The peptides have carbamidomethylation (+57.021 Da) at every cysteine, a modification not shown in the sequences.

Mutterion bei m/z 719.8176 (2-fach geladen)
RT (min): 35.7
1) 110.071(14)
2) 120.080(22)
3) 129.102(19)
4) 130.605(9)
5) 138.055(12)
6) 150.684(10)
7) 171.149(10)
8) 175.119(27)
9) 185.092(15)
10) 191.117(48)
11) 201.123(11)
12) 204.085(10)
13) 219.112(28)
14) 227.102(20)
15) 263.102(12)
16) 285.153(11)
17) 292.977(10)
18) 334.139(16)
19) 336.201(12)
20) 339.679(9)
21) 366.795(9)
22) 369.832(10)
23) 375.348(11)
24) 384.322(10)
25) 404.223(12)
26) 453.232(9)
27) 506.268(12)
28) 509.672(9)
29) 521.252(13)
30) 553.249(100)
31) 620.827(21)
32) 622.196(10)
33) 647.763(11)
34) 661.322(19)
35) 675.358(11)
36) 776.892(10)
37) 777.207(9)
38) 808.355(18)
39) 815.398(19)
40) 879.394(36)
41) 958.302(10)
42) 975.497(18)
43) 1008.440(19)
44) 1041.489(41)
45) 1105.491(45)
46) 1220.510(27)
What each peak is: 175.119: y1 | 404.223: y3 | 661.322: y5 | 808.355: y6 | 879.394: y7 | 1008.440: y8 | 1105.491: y9 | 553.249: y9++ | 1220.510: y10 | 219.112: b2 | 334.139: b3 | 815.398: y7-CH4SO | 1041.489: y9-CH4SO | 521.252: y9-CH4SO++ | 191.117: a2 | 227.102: PE internal | 263.102: FD internal | 120.080: immonium F
Ranked matches:
1) AFDPEAM[Oxidation]QETQR | 0.99
Elemental formula: C59H91N17O23S
Mass error: +0.8 ppm
Explained intensity: 62%
Backbone bonds with an ion: 8 of 11
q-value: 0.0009
Observed mass: 1437.621 Da
Residues whose order the peaks leave open: A1-F2, Q8-E9, T10-Q11

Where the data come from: The protease here was trypsin. Recorded on Q Exactive HF.